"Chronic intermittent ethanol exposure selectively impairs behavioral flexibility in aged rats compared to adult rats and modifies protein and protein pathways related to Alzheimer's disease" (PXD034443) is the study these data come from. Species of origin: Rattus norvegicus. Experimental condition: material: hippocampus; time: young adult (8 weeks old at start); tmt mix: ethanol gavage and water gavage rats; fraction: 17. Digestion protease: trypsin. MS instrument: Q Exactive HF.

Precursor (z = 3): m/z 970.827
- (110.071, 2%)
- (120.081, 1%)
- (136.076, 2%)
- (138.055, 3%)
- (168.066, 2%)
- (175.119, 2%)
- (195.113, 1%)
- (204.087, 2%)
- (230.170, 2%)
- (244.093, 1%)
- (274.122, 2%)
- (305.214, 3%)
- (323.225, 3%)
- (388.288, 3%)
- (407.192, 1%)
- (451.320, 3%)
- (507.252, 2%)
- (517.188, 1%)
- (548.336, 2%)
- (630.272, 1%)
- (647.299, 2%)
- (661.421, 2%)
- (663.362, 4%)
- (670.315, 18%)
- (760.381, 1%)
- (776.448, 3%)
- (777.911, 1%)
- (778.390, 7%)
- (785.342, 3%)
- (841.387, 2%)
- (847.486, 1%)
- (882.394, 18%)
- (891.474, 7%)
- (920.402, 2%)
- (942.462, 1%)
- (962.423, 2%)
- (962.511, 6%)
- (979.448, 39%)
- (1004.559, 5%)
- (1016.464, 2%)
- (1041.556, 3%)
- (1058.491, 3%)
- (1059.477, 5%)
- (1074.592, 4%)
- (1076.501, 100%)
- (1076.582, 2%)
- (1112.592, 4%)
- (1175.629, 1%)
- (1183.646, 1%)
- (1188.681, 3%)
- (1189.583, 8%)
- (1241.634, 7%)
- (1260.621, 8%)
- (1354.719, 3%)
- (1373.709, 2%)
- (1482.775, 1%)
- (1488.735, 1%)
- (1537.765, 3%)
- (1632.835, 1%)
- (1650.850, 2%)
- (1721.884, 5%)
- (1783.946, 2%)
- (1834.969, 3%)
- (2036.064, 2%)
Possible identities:
1) SSSTGNLLDK[TMTpro]DDLALPPPDYGTSSR, probability 99%
Mods: a TMTpro tag on K10
Elemental formula: C118[13C]7H201N31[15N]2O46
Explained intensity: 76%
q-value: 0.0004
Source protein: BAR/IMD domain-containing adapter protein 2 (Baiap2, Q6GMN2)
Position in protein: 453-477
Taxon: Rattus norvegicus
Order taken from the database: S1-L7, K10-D11, G21-S24
Labelled peaks: 175.119 (y1), 507.252 (y5), 670.315 (y6), 785.342 (y7), 882.394 (y8), 979.448 (y9), 1076.501 (y10), 1189.583 (y11), 1260.621 (y12), 1373.709 (y13), 1488.735 (y14), 2036.064 (y16), 647.299 (b7), 760.381 (b8), 1537.765 (b12), 1650.850 (b13), 1721.884 (b14), 1834.969 (b15), 962.423 (y9-17), 1058.491 (y10-18), 1059.477 (y10-17), 244.093 (b3-18), 517.188 (b6-17), 630.272 (b7-17), 1632.835 (b13-18), 195.113 (PP internal), 407.192 (PPPD internal), 548.336 (DK[TMTpro] internal), 661.421 (LDK[TMTpro] internal), 663.362 (DK[TMTpro]D internal), 776.448 (LDK[TMTpro]D internal), 778.390 (DK[TMTpro]DD internal), 136.076 (imm Y), 305.214 (intact tag)